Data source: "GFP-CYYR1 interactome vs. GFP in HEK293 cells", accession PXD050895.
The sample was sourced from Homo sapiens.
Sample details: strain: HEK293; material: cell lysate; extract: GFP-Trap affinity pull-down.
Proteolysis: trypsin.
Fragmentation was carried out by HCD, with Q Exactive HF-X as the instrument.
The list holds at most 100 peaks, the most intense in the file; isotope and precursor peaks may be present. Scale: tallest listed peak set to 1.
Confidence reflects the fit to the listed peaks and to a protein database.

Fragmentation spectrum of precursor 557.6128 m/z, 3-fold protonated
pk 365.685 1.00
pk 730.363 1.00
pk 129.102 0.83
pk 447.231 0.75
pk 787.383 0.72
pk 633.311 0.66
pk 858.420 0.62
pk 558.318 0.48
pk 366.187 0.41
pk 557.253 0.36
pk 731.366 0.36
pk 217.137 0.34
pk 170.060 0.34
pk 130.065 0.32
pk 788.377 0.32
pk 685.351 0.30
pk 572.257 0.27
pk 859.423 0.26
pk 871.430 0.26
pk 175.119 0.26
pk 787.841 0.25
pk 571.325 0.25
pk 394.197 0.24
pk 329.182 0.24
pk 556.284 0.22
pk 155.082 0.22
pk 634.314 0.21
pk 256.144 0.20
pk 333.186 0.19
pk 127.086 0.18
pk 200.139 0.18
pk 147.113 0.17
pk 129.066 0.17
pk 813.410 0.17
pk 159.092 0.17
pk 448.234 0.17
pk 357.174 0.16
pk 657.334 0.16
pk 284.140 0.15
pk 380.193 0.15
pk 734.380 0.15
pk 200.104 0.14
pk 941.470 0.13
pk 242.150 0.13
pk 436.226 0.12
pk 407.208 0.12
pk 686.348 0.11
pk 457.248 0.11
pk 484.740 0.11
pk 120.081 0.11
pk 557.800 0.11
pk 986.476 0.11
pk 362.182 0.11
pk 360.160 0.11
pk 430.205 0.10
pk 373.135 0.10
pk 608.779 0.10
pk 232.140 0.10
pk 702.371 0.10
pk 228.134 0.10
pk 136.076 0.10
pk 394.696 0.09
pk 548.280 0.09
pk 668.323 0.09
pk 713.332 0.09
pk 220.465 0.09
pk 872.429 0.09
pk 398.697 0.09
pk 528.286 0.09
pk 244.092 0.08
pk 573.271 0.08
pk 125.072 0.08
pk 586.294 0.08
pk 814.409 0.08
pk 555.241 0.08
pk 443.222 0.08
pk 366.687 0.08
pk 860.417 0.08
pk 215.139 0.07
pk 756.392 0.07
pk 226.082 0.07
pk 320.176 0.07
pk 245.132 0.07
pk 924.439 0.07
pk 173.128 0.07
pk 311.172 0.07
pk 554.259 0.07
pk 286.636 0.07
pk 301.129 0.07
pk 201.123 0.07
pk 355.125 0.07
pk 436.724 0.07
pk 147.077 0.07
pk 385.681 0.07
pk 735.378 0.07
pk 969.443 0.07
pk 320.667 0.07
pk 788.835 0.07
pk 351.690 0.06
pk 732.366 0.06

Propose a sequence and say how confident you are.
AKENELQAGPWNTGR
Estimated confidence: 98%

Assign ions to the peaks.
365.685 is y6++, 730.363 is y6, 447.231 is y4, 787.383 is y7, 633.311 is y5, 858.420 is y8, 366.187 is y6++ M+1, 731.366 is y6 M+1, 685.351 is b6, 859.423 is y8 M+1, 175.119 is y1, 394.197 is y7++, 329.182 is b3, 155.082 is int GP, 634.314 is y5 M+1, 256.144 is int PW-CO, 333.186 is y3, 127.086 is int GP-CO, 200.139 is b2, 129.066 is int AG, 813.410 is b7, 159.092 is imm W, 448.234 is y4 M+1, 357.174 is y6-NH3++, 284.140 is int PW, 200.104 is int QA, 941.470 is b9, 242.150 is int LQ, 407.208 is b7++, 686.348 is b6 M+1, 484.740 is y9-H2O++, 986.476 is y9, 430.205 is y4-NH3, 373.135 is int ENE, 232.140 is y2, 394.696 is y7++ M+1, 668.323 is b6-NH3, 713.332 is y6-NH3, 398.697 is b7-NH3++, 244.092 is int EN, 814.409 is b7 M+1, 555.241 is b5-NH3, 443.222 is b4, 366.687 is y6++ M+2, 226.082 is int EN-H2O, 924.439 is b9-NH3, 311.172 is b3-H2O, 554.259 is b5-H2O, 286.636 is b5++, 301.129 is int WN, 355.125 is int ENE-H2O, 385.681 is y7-NH3++, 969.443 is y9-NH3, 732.366 is y6 M+2

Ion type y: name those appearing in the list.
y1, y2, y3, y4, y5, y6, y7, y8 and y9.

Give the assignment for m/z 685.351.
It is b6 at m/z 685.351: the first 6 residues (AKENEL), charge 1+.

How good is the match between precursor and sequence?
The m/z should be 557.6130 in theory, so the error is -0.4 ppm.

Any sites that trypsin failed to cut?
Uncut after K2; total 1.